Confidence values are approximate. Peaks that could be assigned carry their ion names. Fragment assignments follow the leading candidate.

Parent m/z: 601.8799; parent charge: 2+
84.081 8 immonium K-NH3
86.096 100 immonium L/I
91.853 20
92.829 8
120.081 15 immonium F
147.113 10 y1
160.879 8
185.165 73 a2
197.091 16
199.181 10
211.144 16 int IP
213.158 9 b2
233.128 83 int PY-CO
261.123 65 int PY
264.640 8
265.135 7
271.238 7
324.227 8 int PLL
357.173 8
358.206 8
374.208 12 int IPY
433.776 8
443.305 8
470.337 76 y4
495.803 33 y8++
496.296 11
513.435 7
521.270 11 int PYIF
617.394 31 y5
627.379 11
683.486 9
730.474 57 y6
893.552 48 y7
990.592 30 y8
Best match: VIPYIFPLLK
Confidence: firm, 99%
Calculated monoisotopic mass: 1201.7475 Da
Mass error: -1.8 ppm
Matched intensity: 82%
Measured neutral mass: 1201.745 Da

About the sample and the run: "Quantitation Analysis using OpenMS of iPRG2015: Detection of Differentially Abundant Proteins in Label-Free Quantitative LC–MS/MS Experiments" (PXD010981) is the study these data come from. Sample: Saccharomyces cerevisiae. Sample conditions: strain: S288c (ATCC 204508); material: tryptic digest of whole cells with spiked-in protein digests; spike-in mixture: sample 1. The proteins had been digested by trypsin. Instrument: Q Exactive; fragmentation: HCD.